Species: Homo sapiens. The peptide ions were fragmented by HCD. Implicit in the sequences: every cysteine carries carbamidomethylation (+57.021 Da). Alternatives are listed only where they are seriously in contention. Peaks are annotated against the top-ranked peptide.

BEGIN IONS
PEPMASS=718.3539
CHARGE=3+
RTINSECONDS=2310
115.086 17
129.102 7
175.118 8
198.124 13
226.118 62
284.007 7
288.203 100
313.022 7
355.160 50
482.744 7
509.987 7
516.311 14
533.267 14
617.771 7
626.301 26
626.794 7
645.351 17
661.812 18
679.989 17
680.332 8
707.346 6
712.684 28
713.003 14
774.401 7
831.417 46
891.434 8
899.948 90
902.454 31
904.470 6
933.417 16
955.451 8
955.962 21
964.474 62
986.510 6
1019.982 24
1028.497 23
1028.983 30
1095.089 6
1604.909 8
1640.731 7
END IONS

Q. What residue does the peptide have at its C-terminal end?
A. The residue is arginine (R).

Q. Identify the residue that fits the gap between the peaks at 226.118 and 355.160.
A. The two peaks differ by 129.042; this matches glutamate (E), residue mass 129.043.

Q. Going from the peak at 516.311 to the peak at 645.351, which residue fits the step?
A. Gap of 129.040 observed, consistent with residue mass 129.043 for glutamate (E).

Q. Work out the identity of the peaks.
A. 288.20 (y2), 899.95 (y16 2+), 226.12 (b2), 964.47 (b8), 355.16 (b3), 831.42 (y7), 902.45 (y8), 712.68 (precursor-NH3 3+), 626.30 (b11 2+), 1019.98 (y18-NH3 2+), 1028.50 (y18 2+), 955.96 (y17-NH3 2+), 661.81 (b12 2+), 645.35 (y5), 933.42 (b17 2+), 533.27 (b9 2+), 516.31 (y4), 198.12 (a2), 175.12 (y1), 891.43 (y16-NH3 2+), 955.45 (y17-H2O 2+), 774.40 (y6), 482.74 (b8 2+), 707.35 (y13-H2O 2+)

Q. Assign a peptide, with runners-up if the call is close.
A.
1) PQEPNRLETGEAGEELDLR [99%]

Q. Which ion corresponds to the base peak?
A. m/z 288.203: y2, the last 2 residues (LR), charge 1+.

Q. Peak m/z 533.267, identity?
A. m/z 533.267 is due to b9 2+, that is, the first 9 residues (PQEPNRLET), charge 2+.

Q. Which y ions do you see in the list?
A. y1, y2, y4, y5, y6, y7, y8, y16 and y18.